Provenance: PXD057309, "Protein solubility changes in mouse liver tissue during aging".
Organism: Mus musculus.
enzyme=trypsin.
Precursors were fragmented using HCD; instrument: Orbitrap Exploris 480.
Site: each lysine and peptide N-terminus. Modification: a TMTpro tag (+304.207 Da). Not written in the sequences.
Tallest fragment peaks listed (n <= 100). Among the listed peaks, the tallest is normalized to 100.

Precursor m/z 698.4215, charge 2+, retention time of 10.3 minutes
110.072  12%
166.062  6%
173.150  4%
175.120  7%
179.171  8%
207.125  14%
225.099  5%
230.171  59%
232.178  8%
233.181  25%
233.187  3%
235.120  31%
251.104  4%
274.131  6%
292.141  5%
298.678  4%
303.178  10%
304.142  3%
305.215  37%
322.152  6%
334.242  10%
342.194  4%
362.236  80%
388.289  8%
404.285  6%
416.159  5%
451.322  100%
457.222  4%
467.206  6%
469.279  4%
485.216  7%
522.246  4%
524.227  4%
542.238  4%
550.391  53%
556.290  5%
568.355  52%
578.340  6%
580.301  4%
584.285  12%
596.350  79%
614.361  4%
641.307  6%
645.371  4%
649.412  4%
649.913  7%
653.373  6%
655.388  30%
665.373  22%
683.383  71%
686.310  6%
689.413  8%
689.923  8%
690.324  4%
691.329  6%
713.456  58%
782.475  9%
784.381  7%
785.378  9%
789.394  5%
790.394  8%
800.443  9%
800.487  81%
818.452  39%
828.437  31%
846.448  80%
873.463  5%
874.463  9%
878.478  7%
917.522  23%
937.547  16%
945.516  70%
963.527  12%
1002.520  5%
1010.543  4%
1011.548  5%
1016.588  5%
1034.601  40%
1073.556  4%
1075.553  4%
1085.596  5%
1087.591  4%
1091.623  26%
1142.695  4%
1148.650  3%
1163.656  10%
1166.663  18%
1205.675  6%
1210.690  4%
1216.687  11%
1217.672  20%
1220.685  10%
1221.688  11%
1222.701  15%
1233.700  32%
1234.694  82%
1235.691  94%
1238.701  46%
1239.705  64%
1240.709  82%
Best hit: GPHSYVK
How sure: 99%
Modifications: only the fixed ones; Chemical formula: C52[13C]14H104N12[15N]4O16; Monoisotopic mass: 1394.8167 Da; Explained intensity: 55%; Bond coverage: 6 of 6; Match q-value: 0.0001; Taxon: Mus musculus; Precursor neutral mass: 1394.828 Da; Residues whose order the peaks leave open: none
Interpreted peaks: Imm-H (110.072), int(PH-CO) (207.125), int(HS) (225.099), int(PH) (235.120), int(SY) (251.104), int(PHS-H2O) (304.142), whole tag (305.215), int(PHS) (322.152), a1 (334.242), b4²⁺ (342.194), b1 (362.236), y1 (451.322), y5²⁺ (469.279), int(PHSY) (485.216), y2 (550.391), a3 (568.355), b3-H2O (578.340), int(PHSYV) (584.285), b3 (596.350), a4 (655.388), b4-H2O (665.373), b4 (683.383), parent-H2O²⁺ (689.413), y3 (713.456), y4-H2O (782.475), y4 (800.487), a5 (818.452), b5-H2O (828.437), b5 (846.448), a6 (917.522), y5 (937.547), b6 (945.516), y6-H2O (1016.588), y6 (1034.601)